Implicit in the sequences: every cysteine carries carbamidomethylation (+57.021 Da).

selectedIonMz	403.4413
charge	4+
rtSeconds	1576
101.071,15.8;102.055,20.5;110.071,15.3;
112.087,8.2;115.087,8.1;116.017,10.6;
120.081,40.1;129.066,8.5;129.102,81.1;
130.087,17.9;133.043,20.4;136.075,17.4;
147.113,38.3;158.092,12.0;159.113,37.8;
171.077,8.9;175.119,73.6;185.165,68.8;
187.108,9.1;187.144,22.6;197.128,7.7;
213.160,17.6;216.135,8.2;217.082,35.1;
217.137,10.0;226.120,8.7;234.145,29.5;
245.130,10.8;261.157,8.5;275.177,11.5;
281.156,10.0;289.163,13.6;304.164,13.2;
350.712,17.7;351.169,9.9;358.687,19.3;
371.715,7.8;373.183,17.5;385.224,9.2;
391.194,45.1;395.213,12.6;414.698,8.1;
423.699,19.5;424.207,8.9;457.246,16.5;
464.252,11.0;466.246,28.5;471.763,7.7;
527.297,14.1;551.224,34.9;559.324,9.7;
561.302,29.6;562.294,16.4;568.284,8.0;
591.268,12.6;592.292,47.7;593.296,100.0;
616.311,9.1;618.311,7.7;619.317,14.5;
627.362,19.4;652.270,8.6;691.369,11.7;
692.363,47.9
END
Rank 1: RTDKDTEITCSER (prob. 0.99)
Modifications: only the fixed ones; Molecular formula: C62H107N21O27S; Theoretical neutral mass: 1609.7366 Da; Error: -0.3 ppm; Cleavages seen: 8 of 12; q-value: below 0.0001; From protein: Epithelial cell adhesion molecule (Epcam, Q99JW5); Location: 126-138; Protein's organism: Mus musculus; Precursor neutral mass: 1609.736 Da; Residues the ladder does not order: R1-D3, K4-D5, T6-E7
Fragment ions:
- 175.119: y1
- 304.164: y2
- 391.194: y3
- 551.224: y4
- 652.270: y5
- 373.183: b3
- 616.311: b5
- 423.699: b7 2+
- 158.092: y1-NH3
- 414.698: b7-H2O 2+
- 102.055: imm. E
- 112.087: imm. R-NH3
- 133.043: imm. C(cam)

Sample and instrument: Species: Mus musculus. The sample: genotype: wild type; material: kidney; extract: integral membrane fraction (carbonate-extracted); time: adult. Proteins were digested with trypsin.